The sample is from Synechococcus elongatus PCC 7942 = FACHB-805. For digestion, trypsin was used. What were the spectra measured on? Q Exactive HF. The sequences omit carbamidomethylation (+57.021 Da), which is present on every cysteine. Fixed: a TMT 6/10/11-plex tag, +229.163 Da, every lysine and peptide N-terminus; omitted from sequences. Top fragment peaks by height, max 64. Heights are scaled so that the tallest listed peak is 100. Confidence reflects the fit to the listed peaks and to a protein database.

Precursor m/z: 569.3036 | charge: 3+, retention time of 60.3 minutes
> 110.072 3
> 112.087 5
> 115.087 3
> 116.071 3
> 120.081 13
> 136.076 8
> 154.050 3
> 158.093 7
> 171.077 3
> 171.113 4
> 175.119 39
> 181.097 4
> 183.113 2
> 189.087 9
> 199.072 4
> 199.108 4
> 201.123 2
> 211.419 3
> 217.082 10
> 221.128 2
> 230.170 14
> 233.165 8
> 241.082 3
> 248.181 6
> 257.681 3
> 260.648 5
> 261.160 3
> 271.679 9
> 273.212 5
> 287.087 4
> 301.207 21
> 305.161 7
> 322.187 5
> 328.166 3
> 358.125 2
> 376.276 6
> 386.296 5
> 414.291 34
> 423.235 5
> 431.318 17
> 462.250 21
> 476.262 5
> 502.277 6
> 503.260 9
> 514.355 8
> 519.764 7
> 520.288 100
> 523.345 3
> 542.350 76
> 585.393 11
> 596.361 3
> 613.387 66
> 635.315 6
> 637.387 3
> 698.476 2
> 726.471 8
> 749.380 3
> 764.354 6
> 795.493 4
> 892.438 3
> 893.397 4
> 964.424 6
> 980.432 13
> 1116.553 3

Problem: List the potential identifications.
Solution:
  ALQALSEEDPTFR	almost certain

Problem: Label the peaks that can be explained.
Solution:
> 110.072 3 ?
> 112.087 5 R-NH3 immonium
> 115.087 3 ?
> 116.071 3 ?
> 120.081 13 F immonium
> 136.076 8 ?
> 154.050 3 ?
> 158.093 7 y1-NH3
> 171.077 3 ?
> 171.113 4 int(PT-CO)
> 175.119 39 y1
> 181.097 4 int(PT-H2O)
> 183.113 2 int(LS-H2O)
> 189.087 9 int(SE-CO)
> 199.072 4 int(SE-H2O)
> 199.108 4 int(PT)
> 201.123 2 int(LS)
> 211.419 3 ?
> 217.082 10 int(SE)
> 221.128 2 ?
> 230.170 14 whole tag
> 233.165 8 ?
> 241.082 3 ?
> 248.181 6 ?
> 257.681 3 ?
> 260.648 5 y4(2+)
> 261.160 3 ?
> 271.679 9 ?
> 273.212 5 a1
> 287.087 4 ?
> 301.207 21 b1
> 305.161 7 y2-NH3
> 322.187 5 y2
> 328.166 3 ?
> 358.125 2 ?
> 376.276 6 ?
> 386.296 5 a2
> 414.291 34 b2
> 423.235 5 y3
> 431.318 17 ?
> 462.250 21 ?
> 476.262 5 ?
> 502.277 6 y4-H2O
> 503.260 9 y4-NH3
> 514.355 8 a3
> 519.764 7 ?
> 520.288 100 y4
> 523.345 3 ?
> 542.350 76 b3
> 585.393 11 a4
> 596.361 3 b4-NH3
> 613.387 66 b4
> 635.315 6 y5
> 637.387 3 ?
> 698.476 2 a5
> 726.471 8 b5
> 749.380 3 ?
> 764.354 6 y6
> 795.493 4 b6-H2O
> 892.438 3 ?
> 893.397 4 y7
> 964.424 6 ?
> 980.432 13 y8
> 1116.553 3 ?

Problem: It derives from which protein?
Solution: Elongation factor G (fusA, Q31PV4), residues 426 to 438.

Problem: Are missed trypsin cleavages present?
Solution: Zero missed sites.

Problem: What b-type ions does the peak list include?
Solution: b1, b2, b3, b4 and b5.

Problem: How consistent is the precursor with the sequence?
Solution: Theoretical m/z 569.3035; mass error +0.2 ppm.